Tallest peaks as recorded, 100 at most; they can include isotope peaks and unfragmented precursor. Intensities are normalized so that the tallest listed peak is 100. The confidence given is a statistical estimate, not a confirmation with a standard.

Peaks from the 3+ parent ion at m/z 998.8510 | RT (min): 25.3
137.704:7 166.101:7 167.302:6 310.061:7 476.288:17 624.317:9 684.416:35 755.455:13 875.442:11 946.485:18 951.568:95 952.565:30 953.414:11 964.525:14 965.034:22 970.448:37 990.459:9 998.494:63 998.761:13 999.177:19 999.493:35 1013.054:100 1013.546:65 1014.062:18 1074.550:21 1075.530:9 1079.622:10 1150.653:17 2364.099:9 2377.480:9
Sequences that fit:
1) GSAPAAQQQMPPPQAQQQAQPVAPALLDR (0.90)
Mods: none | Chemical formula: C128H208N40O41S | Error: +5.7 ppm | Bond coverage: 7 of 28 | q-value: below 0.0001 | Source protein: Cytochrome C biosynthesis protein (C3Y92_19465, A0A4P6I5E7) | Residues: 44-72 | Neutral mass: 2993.531 Da | Residues the ladder does not order: G1-M10, P12-Q18, P21-V22, P24-R29
Fragment matches: 476.288 -> y9^2, 624.317 -> PAAQQQ internal, 684.416 -> y6, 755.455 -> y7, 951.568 -> y9, 952.565 -> y9 iso1, 953.414 -> b10-NH3, 964.525 -> y18^2, 965.034 -> y18^2 iso1, 970.448 -> b10, 1013.054 -> y19^2, 1079.622 -> y10, 1150.653 -> y11

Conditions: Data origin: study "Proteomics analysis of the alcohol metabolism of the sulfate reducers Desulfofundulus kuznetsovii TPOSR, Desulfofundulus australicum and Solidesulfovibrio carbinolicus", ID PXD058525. Experimental condition: material: cells; genotype: wild type; treatment: electron donor: ethanol; dose: 20 mM; medium: sulfate basal medium with cobalt and vitamin B12; time: mid-exponential phase. Digestion protease: trypsin. MS2 spectra: HCD, acquired on Orbitrap Exploris 480.